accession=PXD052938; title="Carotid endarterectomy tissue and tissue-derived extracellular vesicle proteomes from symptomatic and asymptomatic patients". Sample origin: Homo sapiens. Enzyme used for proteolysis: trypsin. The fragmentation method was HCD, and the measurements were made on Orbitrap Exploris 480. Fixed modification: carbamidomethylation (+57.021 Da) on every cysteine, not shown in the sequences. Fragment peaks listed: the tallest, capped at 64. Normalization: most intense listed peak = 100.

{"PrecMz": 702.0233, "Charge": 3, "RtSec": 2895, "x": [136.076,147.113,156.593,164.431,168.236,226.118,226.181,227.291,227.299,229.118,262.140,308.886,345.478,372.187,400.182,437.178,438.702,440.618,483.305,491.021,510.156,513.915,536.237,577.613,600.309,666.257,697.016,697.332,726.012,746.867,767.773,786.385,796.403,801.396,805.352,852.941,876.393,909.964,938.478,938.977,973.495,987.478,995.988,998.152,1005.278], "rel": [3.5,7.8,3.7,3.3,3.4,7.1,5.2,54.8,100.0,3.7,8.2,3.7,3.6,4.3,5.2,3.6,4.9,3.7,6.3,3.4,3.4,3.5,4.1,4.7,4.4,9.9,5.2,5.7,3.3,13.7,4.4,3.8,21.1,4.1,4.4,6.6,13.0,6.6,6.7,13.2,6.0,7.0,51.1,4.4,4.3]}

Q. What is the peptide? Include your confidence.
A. IDGNLVVRPYTPISSDDDK
How sure: high

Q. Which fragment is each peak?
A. 147.113: y1 +K, 262.140: y2 +D, 666.257: y6, 876.393: y8 +PI, 438.702: y8^2+, 697.332: y12^2+, 746.867: y13^2+ +V, 796.403: y14^2+ +V, 852.941: y15^2+ +L, 909.964: y16^2+ +N, 938.478: y17^2+ +G, 995.988: y18^2+ +D, 229.118: b2 +ID, 400.182: b4 +GN, 987.478: y18-NH3^2+, 372.187: a4, 136.076: Y immonium, 938.977: y17^2+ 13C